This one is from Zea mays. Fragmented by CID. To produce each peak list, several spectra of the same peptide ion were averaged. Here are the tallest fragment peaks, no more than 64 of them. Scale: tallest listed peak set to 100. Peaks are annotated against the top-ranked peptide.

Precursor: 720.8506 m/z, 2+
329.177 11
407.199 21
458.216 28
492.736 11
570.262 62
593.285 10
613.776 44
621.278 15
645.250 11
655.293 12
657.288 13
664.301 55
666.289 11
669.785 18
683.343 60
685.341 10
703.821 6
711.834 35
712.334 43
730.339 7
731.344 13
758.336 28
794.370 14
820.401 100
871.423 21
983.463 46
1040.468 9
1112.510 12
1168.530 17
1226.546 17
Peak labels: y(3) at 407.199 | y(4) at 570.262 | y(5) at 683.343 | y(6) at 820.401 | y(7) at 983.463 | y(8) at 1112.510 | y(9) at 1226.546 | y(9)^2 at 613.776 | y(10)^2 at 664.301 | b(3) at 329.177 | b(4) at 458.216 | b(5) at 621.278 | b(6) at 758.336 | b(7) at 871.423 | y(10)-H2O^2 at 655.293 | a(5) at 593.285 | a(6) at 730.339 | precursor-H2O^2 at 711.834 | precursor-NH3^2 at 712.334
Leading candidate: LTNEYHIYMTR (99%)
Chemical formula: C64H97N17O19S
Calculated mass: 1439.6867 Da
Bond coverage: 8 of 10